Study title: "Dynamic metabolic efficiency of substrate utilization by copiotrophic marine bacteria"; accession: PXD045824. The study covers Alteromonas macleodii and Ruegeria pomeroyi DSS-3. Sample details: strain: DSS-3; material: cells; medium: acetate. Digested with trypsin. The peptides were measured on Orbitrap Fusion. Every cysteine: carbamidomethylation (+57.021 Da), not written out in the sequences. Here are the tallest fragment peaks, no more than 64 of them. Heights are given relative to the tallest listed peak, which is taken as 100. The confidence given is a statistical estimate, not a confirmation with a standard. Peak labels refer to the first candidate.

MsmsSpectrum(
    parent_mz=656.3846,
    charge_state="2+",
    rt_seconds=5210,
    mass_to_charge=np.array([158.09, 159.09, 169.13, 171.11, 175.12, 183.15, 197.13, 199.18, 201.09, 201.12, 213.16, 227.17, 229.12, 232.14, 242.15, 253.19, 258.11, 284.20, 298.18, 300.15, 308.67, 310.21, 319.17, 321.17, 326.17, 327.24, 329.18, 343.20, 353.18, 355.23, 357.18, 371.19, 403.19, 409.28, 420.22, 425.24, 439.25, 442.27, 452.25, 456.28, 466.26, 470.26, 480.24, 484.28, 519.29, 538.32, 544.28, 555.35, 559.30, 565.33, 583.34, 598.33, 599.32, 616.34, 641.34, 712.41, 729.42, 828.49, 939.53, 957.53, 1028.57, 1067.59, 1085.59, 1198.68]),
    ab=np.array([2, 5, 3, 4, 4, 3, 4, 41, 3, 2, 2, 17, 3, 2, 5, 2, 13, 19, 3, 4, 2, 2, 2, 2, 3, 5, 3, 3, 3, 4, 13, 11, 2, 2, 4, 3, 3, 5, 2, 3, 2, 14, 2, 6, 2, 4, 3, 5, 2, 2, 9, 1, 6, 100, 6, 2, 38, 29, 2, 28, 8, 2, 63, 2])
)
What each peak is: {"y1": 175.12, "y2": 232.14, "y3": 319.17, "y4": 420.22, "y5": 519.29, "y6": 616.34, "y6²⁺": 308.67, "y7": 729.42, "y8": 828.49, "y9": 957.53, "y10": 1028.57, "y11": 1085.59, "y12": 1198.68, "b2": 227.17, "b3": 284.20, "b4": 355.23, "b5": 484.28, "b6": 583.34, "y1-NH3": 158.09, "y4-NH3": 403.19, "y6-H2O": 598.33, "y6-NH3": 599.32, "y9-H2O": 939.53, "y11-H2O": 1067.59, "b5-H2O": 466.26, "b6-H2O": 565.33, "a2": 199.18, "a4": 327.24, "a5": 456.28, "a6": 555.35, "int(PV-CO)": 169.13, "int(LG)": 171.11, "int(PV)": 197.13, "int(AE)": 201.09, "int(VT)": 201.12, "int(VI)": 213.16, "int(EV)": 229.12, "int(LGA)": 242.15, "int(GAE)": 258.11, "int(PVT)": 298.18, "int(AEV)": 300.15, "int(VIP)": 310.21, "int(GAEV)": 357.18, "int(LGAE)": 371.19, "int(VIPV)": 409.28, "int(EVIP)": 439.25}
First choice: LLGAEVIPVTSGR, 99%
Chemical formula: C58H102N16O18
Error: -0.9 ppm
Measured neutral mass: 1310.755 Da
Order not shown by the fragments: none